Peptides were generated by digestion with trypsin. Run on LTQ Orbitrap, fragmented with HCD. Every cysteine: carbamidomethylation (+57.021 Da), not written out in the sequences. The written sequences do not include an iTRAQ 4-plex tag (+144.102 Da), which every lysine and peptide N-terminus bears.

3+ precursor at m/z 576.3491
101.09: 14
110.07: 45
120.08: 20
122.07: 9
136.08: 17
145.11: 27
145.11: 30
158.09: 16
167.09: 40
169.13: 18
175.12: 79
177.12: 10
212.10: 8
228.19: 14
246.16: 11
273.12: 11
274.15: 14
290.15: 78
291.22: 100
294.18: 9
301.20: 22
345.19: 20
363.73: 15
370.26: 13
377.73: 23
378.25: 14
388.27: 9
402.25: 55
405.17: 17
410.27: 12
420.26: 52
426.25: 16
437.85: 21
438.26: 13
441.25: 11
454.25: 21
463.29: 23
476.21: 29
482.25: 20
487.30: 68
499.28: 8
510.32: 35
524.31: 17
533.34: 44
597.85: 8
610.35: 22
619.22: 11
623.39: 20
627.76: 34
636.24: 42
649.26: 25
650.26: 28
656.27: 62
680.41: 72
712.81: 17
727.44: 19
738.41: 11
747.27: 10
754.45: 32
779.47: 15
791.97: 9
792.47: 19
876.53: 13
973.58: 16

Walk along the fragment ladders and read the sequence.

The 3+ precursor at m/z 576.3491 corresponds to a neutral mass of 1726.025 Da.

y series, reading in from the C-terminus, initial value water plus a proton (19.018):
y1 291.22: +272.20 = K(+144.10)
y2 420.26: +129.04 = E
y3 533.34: +113.08 = L/I
y4 680.41: +147.07 = F
y5 779.47: +99.06 = V
y6 876.53: +97.06 = P
y7 973.58: +97.05 = P
Beyond the last y ion, up to the whole peptide (MH+): 753.45 = a stretch of undetermined residues

The b ions, taken from the N-terminus, build up from a proton (1.007):
b1 274.15: +273.14 = E with the terminal +144.10
b2 345.19: +71.04 = A
b3 482.25: +137.06 = H
b4 754.45: +272.20 = K(+144.10)

EAHKPPVFIEK matches; calculated mass 1726.014 Da. Caveat: nothing in these steps tells L from I.

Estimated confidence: 0.99
Explained peaks:
110.07: imm. H
120.08: imm. F
246.16: a1
274.15: b1
291.22: y1
294.18: PPV internal
345.19: b2
370.26: KP internal
377.73: b4^2
402.25: y2-H2O
410.27: HK internal
420.26: y2
426.25: b5^2
441.25: PPVF internal
454.25: a3
482.25: b3
487.30: y7^2
524.31: b7^2
533.34: y3
597.85: b8^2
623.39: y8^2
680.41: y4
727.44: y10^2
754.45: b4
779.47: y5
876.53: y6
973.58: y7